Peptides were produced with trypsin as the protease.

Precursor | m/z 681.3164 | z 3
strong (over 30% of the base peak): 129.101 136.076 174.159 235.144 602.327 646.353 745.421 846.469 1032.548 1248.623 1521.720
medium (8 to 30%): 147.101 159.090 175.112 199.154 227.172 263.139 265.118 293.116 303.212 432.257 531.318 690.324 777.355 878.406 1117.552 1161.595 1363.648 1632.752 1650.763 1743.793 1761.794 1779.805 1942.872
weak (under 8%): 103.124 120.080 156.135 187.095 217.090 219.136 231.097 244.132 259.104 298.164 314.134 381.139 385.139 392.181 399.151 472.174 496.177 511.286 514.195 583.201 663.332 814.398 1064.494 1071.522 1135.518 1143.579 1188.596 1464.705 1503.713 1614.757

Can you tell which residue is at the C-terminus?
Arginine, symbol R.

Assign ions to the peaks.
ion	m/z
immonium Y	136.076
immonium W	159.090
a(2)	235.144
b(2)	263.139
internal YE-CO	265.118
internal YE	293.116
y(2)	303.212
b(3)	392.181
y(3)	432.257
y(5)	646.353
y(6)	745.421
y(7)	846.469
y(8)	1032.548
y(9)-H2O	1143.579
y(9)	1161.595
y(10)	1248.623
y(11)	1363.648
y(12)	1464.705
y(13)-H2O	1503.713
y(13)	1521.720
y(14)-H2O	1632.752
y(14)	1650.763
y(15)-H2O	1761.794
y(15)	1779.805
y(16)	1942.872

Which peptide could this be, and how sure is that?
VYEEGTDSEWTVDVEKR, probability 99%